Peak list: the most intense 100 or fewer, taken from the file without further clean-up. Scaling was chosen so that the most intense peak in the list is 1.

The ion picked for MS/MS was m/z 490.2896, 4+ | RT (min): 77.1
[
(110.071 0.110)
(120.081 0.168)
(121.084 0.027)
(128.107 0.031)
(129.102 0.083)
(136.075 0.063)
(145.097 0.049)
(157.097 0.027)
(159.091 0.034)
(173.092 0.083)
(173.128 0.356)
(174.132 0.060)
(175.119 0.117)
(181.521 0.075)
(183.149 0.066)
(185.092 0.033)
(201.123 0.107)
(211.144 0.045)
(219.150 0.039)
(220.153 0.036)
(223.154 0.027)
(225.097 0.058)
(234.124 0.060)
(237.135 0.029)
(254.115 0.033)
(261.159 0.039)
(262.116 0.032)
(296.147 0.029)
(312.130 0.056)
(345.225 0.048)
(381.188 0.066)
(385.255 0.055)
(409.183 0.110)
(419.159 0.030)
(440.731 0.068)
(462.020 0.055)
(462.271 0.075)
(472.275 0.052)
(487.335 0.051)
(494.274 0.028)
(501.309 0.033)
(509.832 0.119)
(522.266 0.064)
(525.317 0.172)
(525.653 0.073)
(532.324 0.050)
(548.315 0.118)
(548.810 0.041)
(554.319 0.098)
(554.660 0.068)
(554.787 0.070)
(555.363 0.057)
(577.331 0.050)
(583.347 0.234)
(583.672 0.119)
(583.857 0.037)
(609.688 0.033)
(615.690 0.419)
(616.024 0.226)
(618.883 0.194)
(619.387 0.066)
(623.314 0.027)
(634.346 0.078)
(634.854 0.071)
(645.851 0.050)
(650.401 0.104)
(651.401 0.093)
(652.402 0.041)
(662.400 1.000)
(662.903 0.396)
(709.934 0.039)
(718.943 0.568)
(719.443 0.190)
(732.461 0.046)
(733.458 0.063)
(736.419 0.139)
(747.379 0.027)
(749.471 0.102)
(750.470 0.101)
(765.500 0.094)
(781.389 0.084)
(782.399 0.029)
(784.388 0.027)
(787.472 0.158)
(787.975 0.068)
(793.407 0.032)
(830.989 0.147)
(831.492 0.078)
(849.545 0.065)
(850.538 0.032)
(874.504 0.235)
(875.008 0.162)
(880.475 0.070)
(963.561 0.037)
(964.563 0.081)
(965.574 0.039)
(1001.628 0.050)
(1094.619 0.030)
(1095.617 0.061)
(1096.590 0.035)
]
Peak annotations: 110.07 H immonium; 120.08 F immonium; 121.08 F immonium+i; 157.10 int(PS-CO); 173.13 int(IS-CO); 174.13 int(IS-CO)+i; 175.12 y1; 183.15 a2; 185.09 int(PS); 201.12 int(IS); 211.14 b2; 225.10 int(SH); 312.13 int(SSH); 345.23 y3; 409.18 int(PSSH); 462.02 y17^4; 462.27 y17^4+i; 494.27 a5; 509.83 y9^2; 522.27 b5; 525.32 y14^3; 525.65 y14^3+i; 555.36 y5; 615.69 y17^3; 616.02 y17^3+i; 618.88 y11^2; 619.39 y11^2+i; 645.85 b12^2; 662.40 y12^2; 662.90 y12^2+i; 709.93 y13-H2O^2; 718.94 y13^2; 719.44 y13^2+i; 765.50 y7; 787.47 y14^2; 787.98 y14^2+i; 830.99 y15^2; 831.49 y15^2+i; 874.50 y16^2; 875.01 y16^2+i; 1001.63 y9-NH3
Putative peptide: LPSSHISAFPRPLPLLGR (confidence 99%)
Calculated mass: 1957.1262 Da; Precursor error: +1.6 ppm; Share of listed intensity explained: 64%; Protein's organism: Toxoplasma gondii; Precursor neutral mass: 1957.129 Da; Order not shown by the fragments: A8-F9, P10-R11, P14-L15, L16-G17

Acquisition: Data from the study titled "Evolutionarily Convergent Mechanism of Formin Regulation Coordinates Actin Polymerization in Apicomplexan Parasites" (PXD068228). The sample originates from Toxoplasma gondii ME49. Sample conditions: strain: ME49; extract: in-gel tryptic digest. Proteins were cut into peptides with trypsin. Instrument | Orbitrap Eclipse.